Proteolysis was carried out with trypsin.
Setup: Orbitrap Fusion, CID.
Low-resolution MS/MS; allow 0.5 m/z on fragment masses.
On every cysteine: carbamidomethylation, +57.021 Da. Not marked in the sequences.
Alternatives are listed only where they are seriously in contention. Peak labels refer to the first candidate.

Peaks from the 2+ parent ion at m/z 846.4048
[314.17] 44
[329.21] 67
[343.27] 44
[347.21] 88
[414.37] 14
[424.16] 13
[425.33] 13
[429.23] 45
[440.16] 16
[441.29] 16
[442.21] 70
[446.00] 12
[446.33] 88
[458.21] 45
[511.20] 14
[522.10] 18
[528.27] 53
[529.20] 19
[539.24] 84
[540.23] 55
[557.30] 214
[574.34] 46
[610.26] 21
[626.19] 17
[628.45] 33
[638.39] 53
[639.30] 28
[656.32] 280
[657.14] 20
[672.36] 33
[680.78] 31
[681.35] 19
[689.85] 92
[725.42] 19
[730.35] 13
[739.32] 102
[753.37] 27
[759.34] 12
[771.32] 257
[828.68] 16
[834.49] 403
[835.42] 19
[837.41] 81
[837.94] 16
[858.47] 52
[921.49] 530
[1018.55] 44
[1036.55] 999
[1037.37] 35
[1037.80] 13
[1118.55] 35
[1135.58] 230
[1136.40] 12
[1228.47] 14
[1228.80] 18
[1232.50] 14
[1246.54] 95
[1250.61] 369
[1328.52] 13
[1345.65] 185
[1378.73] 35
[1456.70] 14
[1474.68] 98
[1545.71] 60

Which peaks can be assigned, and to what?
347.21: y3
446.33: y4
574.34: y5
834.49: y7
921.49: y8
1036.55: y9
1135.58: y10
1250.61: y11
1378.73: y12
689.85: y12^2
739.32: y13^2
314.17: b3
442.21: b4
557.30: b5
656.32: b6
771.32: b7
858.47: b8
1246.54: b11
1345.65: b12
1474.68: b13
1545.71: b14
329.21: y3-H2O
429.23: y4-NH3
1018.55: y9-H2O
539.24: b5-H2O
638.39: b6-H2O
753.37: b7-H2O
1456.70: b13-H2O
628.45: a6
837.41: precursor-H2O^2
657.14: b6 isotope
835.42: y7 isotope
1037.37: y9 isotope
1136.40: y10 isotope

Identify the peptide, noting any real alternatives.
VDVQDVDSPYQVEAK
Probability: 0.99

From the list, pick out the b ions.
b3, b4, b5, b6, b7, b8, b11, b12, b13 and b14.

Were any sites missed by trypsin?
None present.